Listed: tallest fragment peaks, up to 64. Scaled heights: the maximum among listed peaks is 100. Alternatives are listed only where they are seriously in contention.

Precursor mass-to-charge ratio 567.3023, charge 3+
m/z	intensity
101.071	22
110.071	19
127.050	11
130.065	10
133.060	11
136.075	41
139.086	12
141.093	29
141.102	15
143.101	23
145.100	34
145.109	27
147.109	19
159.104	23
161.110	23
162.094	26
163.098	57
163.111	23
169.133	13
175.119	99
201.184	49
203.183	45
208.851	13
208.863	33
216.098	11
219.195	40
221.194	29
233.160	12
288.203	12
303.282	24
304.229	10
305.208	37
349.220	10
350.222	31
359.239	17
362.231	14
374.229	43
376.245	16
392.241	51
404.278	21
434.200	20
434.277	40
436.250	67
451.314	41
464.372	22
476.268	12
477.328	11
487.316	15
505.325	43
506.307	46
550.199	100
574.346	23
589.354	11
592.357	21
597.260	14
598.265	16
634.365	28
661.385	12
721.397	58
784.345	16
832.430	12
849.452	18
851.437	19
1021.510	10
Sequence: (itraq8)-SISSGDQSQFAIR
Assignment confidence: 99%
Calculated mass: 1698.8844 Da; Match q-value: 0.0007; Neutral mass: 1698.885 Da; Order not fixed by the main ion series: G5-D6
Peak annotations:
101.071	22	imm. Q
110.071	19	?
127.050	11	?
130.065	10	?
133.060	11	?
136.075	41	?
139.086	12	?
141.093	29	?
141.102	15	?
143.101	23	?
145.100	34	?
145.109	27	?
147.109	19	?
159.104	23	?
161.110	23	?
162.094	26	?
163.098	57	?
163.111	23	?
169.133	13	?
175.119	99	y1
201.184	49	?
203.183	45	?
208.851	13	?
208.863	33	?
216.098	11	?
219.195	40	?
221.194	29	?
233.160	12	?
288.203	12	y2
303.282	24	?
304.229	10	?
305.208	37	?
349.220	10	?
350.222	31	?
359.239	17	y3
362.231	14	?
374.229	43	?
376.245	16	?
392.241	51	b1
404.278	21	?
434.200	20	int. SQFA
434.277	40	?
436.250	67	?
451.314	41	?
464.372	22	?
476.268	12	?
477.328	11	a2
487.316	15	b2-H2O
505.325	43	b2
506.307	46	y4
550.199	100	?
574.346	23	b3-H2O
589.354	11	?
592.357	21	b3
597.260	14	?
598.265	16	?
634.365	28	y5
661.385	12	b4-H2O
721.397	58	y6
784.345	16	?
832.430	12	y7-NH3
849.452	18	y7
851.437	19	b6
1021.510	10	y9

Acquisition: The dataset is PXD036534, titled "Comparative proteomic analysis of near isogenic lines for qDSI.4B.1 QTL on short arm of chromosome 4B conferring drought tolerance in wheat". In terms of species, the sample is from Triticum aestivum. Sample conditions: strain: near-isogenic line pair qDSI.4B.1-8; material: flag leaf; time: 7 days after anthesis; fraction: 8. The enzyme used for digestion was trypsin. The peptides were measured on Q Exactive HF.